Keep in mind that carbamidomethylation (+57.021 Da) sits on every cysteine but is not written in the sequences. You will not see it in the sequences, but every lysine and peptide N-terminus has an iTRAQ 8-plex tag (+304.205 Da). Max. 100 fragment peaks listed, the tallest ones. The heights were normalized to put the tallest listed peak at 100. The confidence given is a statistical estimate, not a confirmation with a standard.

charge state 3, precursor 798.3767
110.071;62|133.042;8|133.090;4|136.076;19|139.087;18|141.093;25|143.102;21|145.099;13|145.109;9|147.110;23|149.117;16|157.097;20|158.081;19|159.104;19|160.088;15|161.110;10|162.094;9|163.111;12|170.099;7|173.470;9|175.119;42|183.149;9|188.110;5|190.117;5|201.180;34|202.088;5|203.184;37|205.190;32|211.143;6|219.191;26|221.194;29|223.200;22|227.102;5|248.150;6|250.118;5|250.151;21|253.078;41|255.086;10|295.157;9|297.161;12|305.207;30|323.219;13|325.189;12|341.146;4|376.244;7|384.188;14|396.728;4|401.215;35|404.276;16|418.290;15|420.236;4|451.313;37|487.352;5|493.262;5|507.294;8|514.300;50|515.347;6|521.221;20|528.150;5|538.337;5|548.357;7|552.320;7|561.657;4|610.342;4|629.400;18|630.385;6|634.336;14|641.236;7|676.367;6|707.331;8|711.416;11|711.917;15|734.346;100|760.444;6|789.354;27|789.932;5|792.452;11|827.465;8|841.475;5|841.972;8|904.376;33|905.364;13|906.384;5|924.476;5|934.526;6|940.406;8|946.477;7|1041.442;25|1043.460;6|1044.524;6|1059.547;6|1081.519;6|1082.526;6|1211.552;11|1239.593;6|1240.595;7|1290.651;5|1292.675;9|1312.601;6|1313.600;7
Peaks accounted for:
175.119: y1 +R
401.215: y3 +PE
514.300: y4 +I
789.354: y6 +CD
904.376: y7 +D
1041.442: y8 +H
521.221: y8++
1211.552: y10 +GL
1312.601: y11 +T
515.347: b2 +PI
629.400: b3 +N
792.452: b4 +Y
1081.519: b6 +CE
1239.593: b8 +TG
940.406: b13++
384.188: y3-NH3
487.352: a2
528.150: int. HDCD
110.071: imm. H
133.042: imm. C(cam)
136.076: imm. Y
1082.526: b6 isotope
1240.595: b8 isotope
1313.600: y11 isotope
Top candidate: PINYCETGLHDCDIPER
Estimated confidence: 99%
Calculated mass: 2392.1094 Da; Share of listed intensity explained: 30%; Bonds covered: 12 of 16

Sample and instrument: The sample derives from Sus scrofa domesticus. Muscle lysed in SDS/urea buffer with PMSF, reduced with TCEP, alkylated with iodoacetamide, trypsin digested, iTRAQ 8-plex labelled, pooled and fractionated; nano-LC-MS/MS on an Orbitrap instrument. Conditions of this sample: run type: fraction series; strain: Duroc x Landrace x Large White crossbred; material: longissimus dorsi skeletal muscle; multiplexed diets: control (1.31% lysine), lysine deficiency (0.83% lysine), lysine rescue, pooled reference; fraction: 8. The peptides come from proteins digested with trypsin. Acquired on Orbitrap Fusion with HCD.